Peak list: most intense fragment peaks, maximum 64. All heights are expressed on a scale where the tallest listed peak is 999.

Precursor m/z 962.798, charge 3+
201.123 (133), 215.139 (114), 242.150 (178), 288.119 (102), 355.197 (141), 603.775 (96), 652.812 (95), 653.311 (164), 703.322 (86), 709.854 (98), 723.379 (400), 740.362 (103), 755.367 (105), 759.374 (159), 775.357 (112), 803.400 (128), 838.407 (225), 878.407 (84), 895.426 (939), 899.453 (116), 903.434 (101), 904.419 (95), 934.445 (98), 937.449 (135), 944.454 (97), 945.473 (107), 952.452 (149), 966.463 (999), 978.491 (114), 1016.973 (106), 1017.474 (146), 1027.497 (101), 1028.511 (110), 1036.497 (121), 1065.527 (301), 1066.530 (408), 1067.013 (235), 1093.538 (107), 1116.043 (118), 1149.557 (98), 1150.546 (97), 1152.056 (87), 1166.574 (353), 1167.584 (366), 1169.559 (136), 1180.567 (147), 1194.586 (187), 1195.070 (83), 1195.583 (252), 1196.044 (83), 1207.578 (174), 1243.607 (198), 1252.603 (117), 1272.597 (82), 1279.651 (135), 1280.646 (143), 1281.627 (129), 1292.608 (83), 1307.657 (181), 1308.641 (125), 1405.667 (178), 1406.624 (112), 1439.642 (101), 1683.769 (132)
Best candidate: VDWPSAVVEGGSSGSGLLTVAGDGSYQLR with a sodium ion in place of a proton (+21.982 Da); the site is not settled
Confidence in the match: possible
Measured neutral mass: 2885.372 Da
Assignments: y6 (723.38), y7 (838.41), y8 (895.43), y9 (966.46), y10 (1065.53), y11 (1166.57), y12 (1279.65), y21++ (1016.97), y22++ (1066.53), y23++ (1116.04), y25++ (1195.07), y26++ (1243.61), b7 (755.37), y8-NH3 (878.41), y11-NH3 (1149.56), int. TV (201.12), int. LT (215.14), int. QL (242.15), int. PSAV (355.20), y21++ iso1 (1017.47), y11 iso1 (1167.58), y12 iso1 (1280.65)

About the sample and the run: Protease used: trypsin. Instrument: Q Exactive HF-X; fragmentation: HCD.